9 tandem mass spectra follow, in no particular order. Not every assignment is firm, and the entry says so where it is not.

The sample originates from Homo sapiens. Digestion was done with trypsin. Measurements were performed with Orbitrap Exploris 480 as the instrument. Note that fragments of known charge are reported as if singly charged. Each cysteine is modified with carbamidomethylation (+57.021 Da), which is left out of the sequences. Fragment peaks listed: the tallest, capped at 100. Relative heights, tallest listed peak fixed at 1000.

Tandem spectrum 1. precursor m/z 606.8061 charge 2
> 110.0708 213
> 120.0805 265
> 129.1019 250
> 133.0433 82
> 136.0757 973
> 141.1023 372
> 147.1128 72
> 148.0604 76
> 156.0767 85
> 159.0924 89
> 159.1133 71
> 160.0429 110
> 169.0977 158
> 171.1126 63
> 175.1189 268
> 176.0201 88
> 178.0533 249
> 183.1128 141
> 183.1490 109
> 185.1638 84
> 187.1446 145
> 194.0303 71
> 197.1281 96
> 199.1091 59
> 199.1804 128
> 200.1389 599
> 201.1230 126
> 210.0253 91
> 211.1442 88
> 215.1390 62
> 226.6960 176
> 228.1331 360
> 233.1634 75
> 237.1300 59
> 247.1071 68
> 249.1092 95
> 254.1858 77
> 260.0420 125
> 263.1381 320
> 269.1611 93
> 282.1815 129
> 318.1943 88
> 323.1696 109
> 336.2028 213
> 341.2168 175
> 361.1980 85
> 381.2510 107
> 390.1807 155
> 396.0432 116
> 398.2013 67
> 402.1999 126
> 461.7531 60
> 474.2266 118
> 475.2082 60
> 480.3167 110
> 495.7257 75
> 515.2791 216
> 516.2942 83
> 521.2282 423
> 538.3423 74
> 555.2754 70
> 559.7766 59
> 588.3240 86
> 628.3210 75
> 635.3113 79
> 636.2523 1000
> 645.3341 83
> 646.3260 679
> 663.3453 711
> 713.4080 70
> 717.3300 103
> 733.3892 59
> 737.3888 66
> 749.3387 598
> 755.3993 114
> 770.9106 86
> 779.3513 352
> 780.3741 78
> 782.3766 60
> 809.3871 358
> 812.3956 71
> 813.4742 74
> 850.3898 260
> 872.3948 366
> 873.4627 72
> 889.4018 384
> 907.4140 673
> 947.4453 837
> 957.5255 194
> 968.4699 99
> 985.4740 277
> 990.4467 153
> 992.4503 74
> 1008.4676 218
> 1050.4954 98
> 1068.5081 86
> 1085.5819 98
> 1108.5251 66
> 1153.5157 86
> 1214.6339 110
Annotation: 110.0708 -> imm(H), 133.0433 -> imm(C(cam)), 156.0767 -> y1, 200.1389 -> a2, 228.1331 -> b2, 269.1611 -> y2, 341.2168 -> b3, 398.2013 -> y3, 872.3948 -> y7, 985.4740 -> y8
Peptide call: NLLSCVQEIH (weak)

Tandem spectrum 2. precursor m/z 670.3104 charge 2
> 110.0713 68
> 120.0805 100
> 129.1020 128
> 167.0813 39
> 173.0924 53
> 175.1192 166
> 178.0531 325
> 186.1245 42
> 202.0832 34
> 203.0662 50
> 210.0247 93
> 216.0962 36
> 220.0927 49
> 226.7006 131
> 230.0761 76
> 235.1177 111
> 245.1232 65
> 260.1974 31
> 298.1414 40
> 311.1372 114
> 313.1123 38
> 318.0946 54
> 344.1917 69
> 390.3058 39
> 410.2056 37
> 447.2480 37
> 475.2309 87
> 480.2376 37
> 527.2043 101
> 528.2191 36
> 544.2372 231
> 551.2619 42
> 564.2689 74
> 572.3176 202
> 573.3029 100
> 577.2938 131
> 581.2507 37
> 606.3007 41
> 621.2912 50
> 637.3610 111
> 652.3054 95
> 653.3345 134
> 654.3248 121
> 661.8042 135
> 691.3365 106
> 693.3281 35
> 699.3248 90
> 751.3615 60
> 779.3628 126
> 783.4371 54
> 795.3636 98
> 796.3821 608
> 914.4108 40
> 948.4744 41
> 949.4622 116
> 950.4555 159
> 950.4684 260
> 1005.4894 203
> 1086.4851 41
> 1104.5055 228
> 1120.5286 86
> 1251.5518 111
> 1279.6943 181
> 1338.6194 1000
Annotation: 186.1245 -> b2, 202.0832 -> y2-H2O, 203.0662 -> y2-NH3, 220.0927 -> y2, 318.0946 -> y3-NH3, 527.2043 -> b5-NH3, 544.2372 -> b5, 577.2938 -> int(PPGPID), 661.8042 -> precursor-NH3²⁺, 699.3248 -> y7, 779.3628 -> y8-NH3, 795.3636 -> b8, 796.3821 -> y8, 1005.4894 -> b10, 1120.5286 -> b11
Peptide call: GKDNEPPGPIDNS (very strong)

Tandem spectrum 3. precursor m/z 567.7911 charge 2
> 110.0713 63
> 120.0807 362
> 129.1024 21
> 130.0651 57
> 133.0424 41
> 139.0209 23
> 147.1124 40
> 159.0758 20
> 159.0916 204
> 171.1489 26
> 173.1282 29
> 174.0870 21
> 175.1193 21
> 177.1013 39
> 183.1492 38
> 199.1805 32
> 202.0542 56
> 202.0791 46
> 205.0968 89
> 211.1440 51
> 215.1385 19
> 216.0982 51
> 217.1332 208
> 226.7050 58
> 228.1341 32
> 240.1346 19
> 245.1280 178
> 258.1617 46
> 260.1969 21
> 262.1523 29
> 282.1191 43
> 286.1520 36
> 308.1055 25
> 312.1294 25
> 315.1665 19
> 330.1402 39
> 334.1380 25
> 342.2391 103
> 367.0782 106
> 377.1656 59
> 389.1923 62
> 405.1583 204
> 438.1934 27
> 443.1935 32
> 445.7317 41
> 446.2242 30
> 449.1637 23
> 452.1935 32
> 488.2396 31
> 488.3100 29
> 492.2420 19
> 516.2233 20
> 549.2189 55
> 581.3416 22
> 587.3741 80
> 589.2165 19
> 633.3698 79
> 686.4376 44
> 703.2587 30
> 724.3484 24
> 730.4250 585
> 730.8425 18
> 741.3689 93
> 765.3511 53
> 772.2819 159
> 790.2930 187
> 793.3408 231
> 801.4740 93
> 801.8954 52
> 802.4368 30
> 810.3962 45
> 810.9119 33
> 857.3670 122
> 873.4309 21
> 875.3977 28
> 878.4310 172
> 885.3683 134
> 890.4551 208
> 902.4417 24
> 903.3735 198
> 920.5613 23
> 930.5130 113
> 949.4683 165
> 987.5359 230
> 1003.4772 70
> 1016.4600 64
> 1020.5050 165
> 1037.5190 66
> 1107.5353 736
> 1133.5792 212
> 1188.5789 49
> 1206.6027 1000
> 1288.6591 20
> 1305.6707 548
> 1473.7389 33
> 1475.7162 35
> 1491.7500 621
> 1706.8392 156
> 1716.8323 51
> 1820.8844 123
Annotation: 110.0713 -> imm(H), 120.0807 -> imm(F), 133.0424 -> imm(C(cam)), 217.1332 -> a2, 245.1280 -> b2, 342.2391 -> y3, 377.1656 -> a3, 389.1923 -> int(PPGH), 405.1583 -> b3, 445.7317 -> y8²⁺, 633.3698 -> y6, 730.4250 -> y7, 765.3511 -> a7, 793.3408 -> b7, 890.4551 -> y8, 1003.4772 -> b9, 1037.5190 -> y9
Peptide call: PFCPPGHPLL (very strong)

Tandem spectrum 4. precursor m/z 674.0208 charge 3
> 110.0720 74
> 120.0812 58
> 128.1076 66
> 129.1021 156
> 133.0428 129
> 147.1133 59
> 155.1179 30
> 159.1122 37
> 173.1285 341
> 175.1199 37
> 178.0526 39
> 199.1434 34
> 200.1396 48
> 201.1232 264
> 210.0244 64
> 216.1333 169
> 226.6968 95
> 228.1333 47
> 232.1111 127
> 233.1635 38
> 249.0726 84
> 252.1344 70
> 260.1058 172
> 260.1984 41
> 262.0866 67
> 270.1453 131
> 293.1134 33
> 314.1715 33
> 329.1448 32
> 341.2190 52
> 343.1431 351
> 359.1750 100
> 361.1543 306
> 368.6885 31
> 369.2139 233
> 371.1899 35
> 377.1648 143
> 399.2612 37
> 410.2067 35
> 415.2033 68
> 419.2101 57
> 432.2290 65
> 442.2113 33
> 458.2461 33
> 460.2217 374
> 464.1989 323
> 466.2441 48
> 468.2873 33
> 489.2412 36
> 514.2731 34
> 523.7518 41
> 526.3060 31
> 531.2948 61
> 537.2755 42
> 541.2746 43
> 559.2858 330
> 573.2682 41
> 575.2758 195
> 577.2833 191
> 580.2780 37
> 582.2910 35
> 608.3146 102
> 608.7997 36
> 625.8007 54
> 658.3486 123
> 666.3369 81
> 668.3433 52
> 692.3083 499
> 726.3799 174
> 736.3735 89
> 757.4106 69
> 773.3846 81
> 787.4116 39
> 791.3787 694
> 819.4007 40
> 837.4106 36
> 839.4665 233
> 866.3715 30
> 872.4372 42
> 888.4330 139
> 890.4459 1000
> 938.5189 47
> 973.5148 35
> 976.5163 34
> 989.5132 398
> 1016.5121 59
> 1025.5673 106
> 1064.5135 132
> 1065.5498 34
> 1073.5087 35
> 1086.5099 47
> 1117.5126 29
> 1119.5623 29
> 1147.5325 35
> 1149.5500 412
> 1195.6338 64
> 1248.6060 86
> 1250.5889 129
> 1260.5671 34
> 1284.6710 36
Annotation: 110.0720 -> imm(H), 129.1021 -> y1-H2O, 147.1133 -> y1, 368.6885 -> b7²⁺, 410.2067 -> b8-H2O²⁺, 419.2101 -> b8²⁺, 466.2441 -> b4, 489.2412 -> b10-H2O²⁺, 526.3060 -> y4, 537.2755 -> b5, 582.2910 -> b12-H2O²⁺, 608.3146 -> b6, 668.3433 -> precursor-NH3³⁺, 726.3799 -> y6, 736.3735 -> b7, 819.4007 -> b8-H2O, 837.4106 -> b8, 839.4665 -> y7, 938.5189 -> y8, 1025.5673 -> y9, 1064.5135 -> b11-H2O, 1284.6710 -> y12
Peptide call: HSQIAAQTSASVLAEELHK (strong)

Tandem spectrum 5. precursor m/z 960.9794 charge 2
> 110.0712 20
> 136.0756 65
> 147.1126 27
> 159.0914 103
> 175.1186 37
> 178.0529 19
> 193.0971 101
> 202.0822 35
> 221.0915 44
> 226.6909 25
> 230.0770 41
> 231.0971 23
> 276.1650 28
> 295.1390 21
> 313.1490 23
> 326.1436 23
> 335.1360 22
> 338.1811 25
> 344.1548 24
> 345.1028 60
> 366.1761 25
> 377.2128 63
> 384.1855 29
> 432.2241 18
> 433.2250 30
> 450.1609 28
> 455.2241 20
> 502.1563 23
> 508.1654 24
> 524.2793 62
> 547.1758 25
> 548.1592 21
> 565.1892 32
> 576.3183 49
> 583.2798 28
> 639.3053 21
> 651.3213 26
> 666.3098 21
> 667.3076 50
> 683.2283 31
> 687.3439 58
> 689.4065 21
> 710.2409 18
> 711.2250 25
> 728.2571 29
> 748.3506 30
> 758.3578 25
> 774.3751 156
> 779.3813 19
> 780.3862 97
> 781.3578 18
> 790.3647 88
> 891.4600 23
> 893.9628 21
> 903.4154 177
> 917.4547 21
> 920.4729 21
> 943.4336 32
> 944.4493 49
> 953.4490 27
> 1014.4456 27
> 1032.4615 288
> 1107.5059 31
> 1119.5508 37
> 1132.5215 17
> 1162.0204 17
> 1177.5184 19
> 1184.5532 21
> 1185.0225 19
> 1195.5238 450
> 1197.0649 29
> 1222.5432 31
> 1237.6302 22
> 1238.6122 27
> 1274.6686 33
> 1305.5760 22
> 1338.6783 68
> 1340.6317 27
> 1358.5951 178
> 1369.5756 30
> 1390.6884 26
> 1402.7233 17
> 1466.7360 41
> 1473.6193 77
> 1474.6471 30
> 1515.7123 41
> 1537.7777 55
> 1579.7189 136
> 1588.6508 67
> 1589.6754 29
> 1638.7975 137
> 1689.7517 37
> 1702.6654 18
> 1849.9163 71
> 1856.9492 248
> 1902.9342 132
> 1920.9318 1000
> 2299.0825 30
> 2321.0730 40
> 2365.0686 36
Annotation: 147.1126 -> y1, 295.1390 -> b4-H2O, 313.1490 -> b4, 366.1761 -> b5-H2O, 384.1855 -> b5, 455.2241 -> b6, 576.3183 -> y5, 583.2798 -> b7, 666.3098 -> b8-H2O, 667.3076 -> b8-NH3, 689.4065 -> y6, 781.3578 -> b9-NH3, 1014.4456 -> b11-H2O, 1032.4615 -> b11, 1237.6302 -> y11, 1338.6783 -> y12, 1466.7360 -> y13, 1537.7777 -> y14, 1849.9163 -> y18
Peptide call: APGSAAQTNSM[Oxidation]VTLGCLVK (very strong)

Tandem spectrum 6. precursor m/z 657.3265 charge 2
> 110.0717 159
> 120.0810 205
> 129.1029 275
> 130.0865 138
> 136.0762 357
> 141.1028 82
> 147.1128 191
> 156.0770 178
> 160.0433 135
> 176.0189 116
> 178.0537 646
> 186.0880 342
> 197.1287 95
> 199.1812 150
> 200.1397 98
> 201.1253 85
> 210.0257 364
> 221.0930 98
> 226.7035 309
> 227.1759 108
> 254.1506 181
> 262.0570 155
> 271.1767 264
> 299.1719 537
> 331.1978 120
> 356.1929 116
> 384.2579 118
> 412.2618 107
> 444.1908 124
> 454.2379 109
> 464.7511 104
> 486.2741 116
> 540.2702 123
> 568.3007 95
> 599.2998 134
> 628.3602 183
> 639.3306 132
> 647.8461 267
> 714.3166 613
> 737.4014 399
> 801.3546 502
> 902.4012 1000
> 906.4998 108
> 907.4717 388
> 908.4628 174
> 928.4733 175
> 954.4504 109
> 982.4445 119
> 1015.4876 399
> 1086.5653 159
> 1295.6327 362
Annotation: 110.0717 -> imm(H), 136.0762 -> imm(Y), 156.0770 -> y1, 186.0880 -> b3, 271.1767 -> a4, 299.1719 -> b4, 714.3166 -> y7, 801.3546 -> y8, 902.4012 -> y9, 1015.4876 -> y10
Peptide call: GGALLTSPSGPGYH (strong)

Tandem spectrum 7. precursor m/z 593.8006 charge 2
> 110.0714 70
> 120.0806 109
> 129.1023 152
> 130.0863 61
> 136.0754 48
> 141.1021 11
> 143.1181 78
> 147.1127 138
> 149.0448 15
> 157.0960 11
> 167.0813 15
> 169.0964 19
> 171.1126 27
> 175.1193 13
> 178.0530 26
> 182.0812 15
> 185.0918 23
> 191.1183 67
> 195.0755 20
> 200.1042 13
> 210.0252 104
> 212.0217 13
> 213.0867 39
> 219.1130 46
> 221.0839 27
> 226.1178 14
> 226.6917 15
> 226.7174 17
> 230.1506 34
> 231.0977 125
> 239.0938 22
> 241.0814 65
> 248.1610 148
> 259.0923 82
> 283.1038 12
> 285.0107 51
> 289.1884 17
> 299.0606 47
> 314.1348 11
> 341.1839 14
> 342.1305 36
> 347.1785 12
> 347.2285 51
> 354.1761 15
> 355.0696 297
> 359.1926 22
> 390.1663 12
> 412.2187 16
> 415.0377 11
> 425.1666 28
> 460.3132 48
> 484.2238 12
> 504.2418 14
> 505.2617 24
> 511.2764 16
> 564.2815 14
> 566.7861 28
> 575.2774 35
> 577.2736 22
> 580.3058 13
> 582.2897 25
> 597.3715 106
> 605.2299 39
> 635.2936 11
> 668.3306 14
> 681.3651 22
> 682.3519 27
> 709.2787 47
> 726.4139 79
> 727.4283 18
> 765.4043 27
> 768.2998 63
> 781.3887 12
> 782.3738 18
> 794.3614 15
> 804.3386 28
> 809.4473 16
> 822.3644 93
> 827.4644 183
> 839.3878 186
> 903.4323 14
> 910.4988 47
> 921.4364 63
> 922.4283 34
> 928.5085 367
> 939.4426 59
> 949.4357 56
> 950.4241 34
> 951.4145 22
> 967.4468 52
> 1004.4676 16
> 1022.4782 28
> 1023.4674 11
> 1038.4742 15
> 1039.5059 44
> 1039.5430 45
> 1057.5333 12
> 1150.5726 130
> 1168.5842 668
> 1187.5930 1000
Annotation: 110.0714 -> imm(H), 129.1023 -> y1-H2O, 130.0863 -> y1-NH3, 147.1127 -> y1, 230.1506 -> y2-H2O, 231.0977 -> a2, 241.0814 -> b2-H2O, 248.1610 -> y2, 259.0923 -> b2, 342.1305 -> b3-H2O, 347.2285 -> y3, 460.3132 -> y4, 597.3715 -> y5, 709.2787 -> b6-H2O, 726.4139 -> y6, 809.4473 -> y7-H2O, 822.3644 -> b7-H2O, 827.4644 -> y7, 910.4988 -> y8-H2O, 921.4364 -> b8-H2O, 928.5085 -> y8, 939.4426 -> b8, 1022.4782 -> b9-H2O, 1039.5430 -> y9-H2O
Peptide call: EETTEHLVTK (very strong)

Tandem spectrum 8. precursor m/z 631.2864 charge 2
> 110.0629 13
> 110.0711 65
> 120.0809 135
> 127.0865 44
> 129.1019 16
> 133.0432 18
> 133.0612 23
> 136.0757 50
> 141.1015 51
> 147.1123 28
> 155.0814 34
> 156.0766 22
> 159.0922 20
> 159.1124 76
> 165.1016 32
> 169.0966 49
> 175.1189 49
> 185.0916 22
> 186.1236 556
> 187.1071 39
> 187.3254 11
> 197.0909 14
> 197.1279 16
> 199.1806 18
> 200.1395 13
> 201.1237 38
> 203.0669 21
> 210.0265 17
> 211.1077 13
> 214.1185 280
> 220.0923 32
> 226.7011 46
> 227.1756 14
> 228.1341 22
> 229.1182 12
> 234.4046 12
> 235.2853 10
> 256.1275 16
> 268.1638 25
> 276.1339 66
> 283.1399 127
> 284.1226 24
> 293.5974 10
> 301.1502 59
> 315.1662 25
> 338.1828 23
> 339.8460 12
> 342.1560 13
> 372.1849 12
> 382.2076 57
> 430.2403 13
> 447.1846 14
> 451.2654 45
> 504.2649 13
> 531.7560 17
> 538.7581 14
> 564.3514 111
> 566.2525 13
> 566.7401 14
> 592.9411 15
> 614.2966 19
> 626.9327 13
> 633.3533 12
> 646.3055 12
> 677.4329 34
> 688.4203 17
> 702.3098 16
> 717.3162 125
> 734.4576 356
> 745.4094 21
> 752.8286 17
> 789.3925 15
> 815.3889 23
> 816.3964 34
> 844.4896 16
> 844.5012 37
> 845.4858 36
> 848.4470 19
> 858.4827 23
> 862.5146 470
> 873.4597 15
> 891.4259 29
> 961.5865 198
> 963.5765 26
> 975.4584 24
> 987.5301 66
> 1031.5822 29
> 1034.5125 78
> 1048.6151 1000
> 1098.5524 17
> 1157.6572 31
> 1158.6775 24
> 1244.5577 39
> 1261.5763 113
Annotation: 110.0711 -> imm(H), 127.0865 -> a2, 136.0757 -> imm(Y), 155.0814 -> b2, 156.0766 -> y1, 159.0922 -> imm(W), 256.1275 -> a3, 284.1226 -> b3, 342.1560 -> y2, 447.1846 -> b4, 702.3098 -> y5, 789.3925 -> b7, 815.3889 -> y6
Peptide call: GPEYLTQMWH (weak)

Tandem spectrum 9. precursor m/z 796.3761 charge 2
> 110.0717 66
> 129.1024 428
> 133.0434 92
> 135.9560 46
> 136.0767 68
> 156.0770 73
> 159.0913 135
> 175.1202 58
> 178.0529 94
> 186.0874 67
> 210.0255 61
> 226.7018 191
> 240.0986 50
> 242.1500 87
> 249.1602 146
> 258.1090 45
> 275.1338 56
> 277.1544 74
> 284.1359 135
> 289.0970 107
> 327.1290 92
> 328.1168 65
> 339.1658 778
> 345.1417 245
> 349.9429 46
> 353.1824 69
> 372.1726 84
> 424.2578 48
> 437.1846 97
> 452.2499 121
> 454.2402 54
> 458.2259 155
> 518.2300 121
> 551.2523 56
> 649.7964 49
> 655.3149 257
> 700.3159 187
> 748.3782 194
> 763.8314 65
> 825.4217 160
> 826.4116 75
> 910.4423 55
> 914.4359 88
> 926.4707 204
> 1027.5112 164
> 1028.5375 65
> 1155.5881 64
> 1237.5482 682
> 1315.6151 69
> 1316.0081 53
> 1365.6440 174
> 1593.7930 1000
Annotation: 110.0717 -> imm(H), 133.0434 -> imm(C(cam)), 136.0767 -> imm(Y), 156.0770 -> y1, 242.1500 -> int(AVA), 249.1602 -> a2, 277.1544 -> b2, 284.1359 -> y3, 437.1846 -> b3, 454.2402 -> y5, 649.7964 -> y14-NH3²⁺, 655.3149 -> y8, 825.4217 -> y10, 926.4707 -> y11, 1027.5112 -> y12, 1155.5881 -> y13, 1315.6151 -> y14
Peptide call: LYCQTTGLGGSAVAGH (strong)